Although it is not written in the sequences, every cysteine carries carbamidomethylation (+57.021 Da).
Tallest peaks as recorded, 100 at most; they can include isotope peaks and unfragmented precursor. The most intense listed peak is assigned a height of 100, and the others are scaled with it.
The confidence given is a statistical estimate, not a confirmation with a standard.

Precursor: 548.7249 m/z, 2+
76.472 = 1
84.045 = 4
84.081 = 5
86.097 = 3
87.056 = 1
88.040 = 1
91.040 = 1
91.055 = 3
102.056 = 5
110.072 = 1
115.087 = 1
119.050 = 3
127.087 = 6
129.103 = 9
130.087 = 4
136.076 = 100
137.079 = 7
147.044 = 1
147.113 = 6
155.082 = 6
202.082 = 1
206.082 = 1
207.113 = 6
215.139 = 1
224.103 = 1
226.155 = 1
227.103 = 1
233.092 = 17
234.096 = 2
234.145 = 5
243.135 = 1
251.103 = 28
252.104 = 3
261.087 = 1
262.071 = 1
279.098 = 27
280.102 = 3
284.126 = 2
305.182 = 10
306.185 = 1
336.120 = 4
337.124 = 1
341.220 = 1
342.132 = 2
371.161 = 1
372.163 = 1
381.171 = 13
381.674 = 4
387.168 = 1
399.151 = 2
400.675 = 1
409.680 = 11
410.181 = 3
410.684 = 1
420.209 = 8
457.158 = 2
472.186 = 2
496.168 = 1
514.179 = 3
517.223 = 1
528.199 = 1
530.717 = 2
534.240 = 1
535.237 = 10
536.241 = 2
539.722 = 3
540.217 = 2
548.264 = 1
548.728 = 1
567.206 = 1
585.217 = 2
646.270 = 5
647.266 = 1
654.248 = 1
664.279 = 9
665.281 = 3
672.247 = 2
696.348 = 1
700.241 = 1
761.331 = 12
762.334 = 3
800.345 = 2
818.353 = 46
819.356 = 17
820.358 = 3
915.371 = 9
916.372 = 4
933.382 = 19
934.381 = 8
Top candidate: YDGPEDDASK - 99%
Modifications: none
Formula: C45H65N11O21
Calculated mass: 1095.4356 Da
Error: -0.4 ppm
Intensity explained: 87%
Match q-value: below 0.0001
Species: Nezara viridula
Precursor neutral mass: 1095.435 Da
Order not shown by the fragments: none
Fragment annotation: 147.113 (y(1)), 234.145 (y(2)), 305.182 (y(3)), 420.209 (y(4)), 535.237 (y(5)), 664.279 (y(6)), 761.331 (y(7)), 381.171 (y(7) 2+), 818.353 (y(8)), 409.680 (y(8) 2+), 933.382 (y(9)), 279.098 (b(2)), 336.120 (b(3)), 129.103 (y(1)-H2O), 130.087 (y(1)-NH3), 517.223 (y(5)-H2O), 646.270 (y(6)-H2O), 372.163 (y(7)-H2O 2+), 800.345 (y(8)-H2O), 400.675 (y(8)-H2O 2+), 915.371 (y(9)-H2O), 261.087 (b(2)-H2O), 251.103 (a(2)), 539.722 (parent-H2O 2+), 548.728 (parent 2+), 127.087 (int. GP-CO), 155.082 (int. GP), 227.103 (int. PE), 284.126 (int. GPE), 342.132 (int. PED), 399.151 (int. DGPE), 457.158 (int. PEDD), 84.045 (Imm-E-H2O), 84.081 (Imm-K-NH3), 88.040 (Imm-D), 102.056 (Imm-E), 136.076 (Imm-Y), 137.079 (Imm-Y M+1), 252.104 (a(2) M+1), 280.102 (b(2) M+1), 306.185 (y(3) M+1), 337.124 (b(3) M+1), 381.674 (y(7) 2+ M+1), 410.181 (y(8) 2+ M+1), 410.684 (y(8) 2+ M+2), 536.241 (y(5) M+1), 665.281 (y(6) M+1), 762.334 (y(7) M+1), 819.356 (y(8) M+1), 820.358 (y(8) M+2), 916.372 (y(9)-H2O M+1), 934.381 (y(9) M+1)

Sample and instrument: The biological source of the sample is Nezara viridula. Conditions of this sample: material: salivary glands; sex and stage: mature female; extract: soluble protein extract, trypsin digest. Enzymatic digestion was performed using trypsin. Instrument | Q Exactive Plus.